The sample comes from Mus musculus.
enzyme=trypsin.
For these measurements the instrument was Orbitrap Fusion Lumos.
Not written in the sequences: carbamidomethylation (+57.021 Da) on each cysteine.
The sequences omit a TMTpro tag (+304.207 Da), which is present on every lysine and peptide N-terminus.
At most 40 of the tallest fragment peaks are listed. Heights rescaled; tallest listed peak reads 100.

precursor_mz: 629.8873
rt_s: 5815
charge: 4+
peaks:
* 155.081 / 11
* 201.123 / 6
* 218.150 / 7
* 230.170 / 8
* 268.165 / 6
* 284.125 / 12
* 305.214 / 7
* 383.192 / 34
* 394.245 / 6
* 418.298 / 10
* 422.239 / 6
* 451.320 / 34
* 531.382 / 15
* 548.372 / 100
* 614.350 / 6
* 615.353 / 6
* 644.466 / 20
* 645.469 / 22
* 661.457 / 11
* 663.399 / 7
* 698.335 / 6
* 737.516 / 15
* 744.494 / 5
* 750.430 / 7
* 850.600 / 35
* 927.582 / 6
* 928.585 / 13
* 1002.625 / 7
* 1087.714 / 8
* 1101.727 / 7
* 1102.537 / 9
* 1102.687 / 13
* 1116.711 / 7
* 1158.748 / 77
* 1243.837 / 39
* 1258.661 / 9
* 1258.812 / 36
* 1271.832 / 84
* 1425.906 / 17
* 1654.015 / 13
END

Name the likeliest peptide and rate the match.
KLPPGGIPGIDLSDPK
Certainty: high

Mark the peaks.
155.081 → int(PG)
201.123 → int(LS)
268.165 → int(GIP)
305.214 → whole tag
383.192 → int(PGID)
422.239 → int(PPGGI)
451.320 → y1
548.372 → y2
614.350 → y9-H2O²⁺
663.399 → y3
737.516 → b1
750.430 → y4
850.600 → b2
1101.727 → b5
1158.748 → b6
1243.837 → a7
1271.832 → b7
1425.906 → b9
1654.015 → b11

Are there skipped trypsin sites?
Yes, 1: after K1.

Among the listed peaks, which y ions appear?
y1, y2, y3 and y4.

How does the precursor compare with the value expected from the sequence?
Theoretical m/z = 629.8872, thus error = +0.2 ppm.